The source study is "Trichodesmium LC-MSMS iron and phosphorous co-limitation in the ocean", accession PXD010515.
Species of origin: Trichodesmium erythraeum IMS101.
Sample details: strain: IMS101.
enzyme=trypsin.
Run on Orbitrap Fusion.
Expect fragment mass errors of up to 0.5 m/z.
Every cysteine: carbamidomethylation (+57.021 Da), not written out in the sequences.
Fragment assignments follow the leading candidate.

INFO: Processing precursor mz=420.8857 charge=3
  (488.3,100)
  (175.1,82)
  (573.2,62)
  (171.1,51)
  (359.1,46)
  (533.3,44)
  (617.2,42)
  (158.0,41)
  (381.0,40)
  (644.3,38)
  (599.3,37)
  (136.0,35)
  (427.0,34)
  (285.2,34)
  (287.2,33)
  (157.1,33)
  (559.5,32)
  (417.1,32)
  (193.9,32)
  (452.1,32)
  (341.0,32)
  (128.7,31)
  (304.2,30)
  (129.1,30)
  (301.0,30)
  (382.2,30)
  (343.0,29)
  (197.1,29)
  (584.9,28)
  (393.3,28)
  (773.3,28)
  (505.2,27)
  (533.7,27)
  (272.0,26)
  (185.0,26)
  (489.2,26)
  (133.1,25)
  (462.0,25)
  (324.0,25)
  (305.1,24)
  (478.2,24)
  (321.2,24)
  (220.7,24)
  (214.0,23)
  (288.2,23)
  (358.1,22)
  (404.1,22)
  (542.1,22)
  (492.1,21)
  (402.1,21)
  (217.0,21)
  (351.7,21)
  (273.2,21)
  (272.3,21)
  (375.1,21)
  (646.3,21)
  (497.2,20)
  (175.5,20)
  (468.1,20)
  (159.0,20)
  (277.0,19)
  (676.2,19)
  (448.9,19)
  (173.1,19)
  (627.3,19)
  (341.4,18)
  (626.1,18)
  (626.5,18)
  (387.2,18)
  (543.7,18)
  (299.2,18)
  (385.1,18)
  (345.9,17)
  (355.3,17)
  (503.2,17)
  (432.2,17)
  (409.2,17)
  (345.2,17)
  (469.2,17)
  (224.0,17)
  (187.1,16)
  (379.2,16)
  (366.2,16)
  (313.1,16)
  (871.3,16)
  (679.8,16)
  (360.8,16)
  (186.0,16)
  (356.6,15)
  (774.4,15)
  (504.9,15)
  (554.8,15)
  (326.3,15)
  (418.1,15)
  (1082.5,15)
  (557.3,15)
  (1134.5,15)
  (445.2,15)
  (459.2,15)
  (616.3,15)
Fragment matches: 175.1 -> y1 +R | 304.2 -> y2 +E | 417.1 -> y3 +L | 488.3 -> y4 +A | 617.2 -> y5 +E | 402.1 -> y7++ +DA | 573.2 -> b5 | 287.2 -> b5++ | 644.3 -> b6 +A | 773.3 -> b7 +E | 387.2 -> b7++ | 543.7 -> b10++ +ALE | 157.1 -> y1-H2O | 489.2 -> y4 iso1 | 774.4 -> b7 iso1
Ranked matches: {"KSLEDAEALER": "99%"}
Calculated monoisotopic mass: 1259.6357 Da | Explained intensity: 23% | Backbone bonds with an ion: 7 of 10 | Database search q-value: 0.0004 | Protein's organism: Trichodesmium erythraeum | Observed mass: 1259.635 Da | Residues whose order the peaks leave open: K1-E4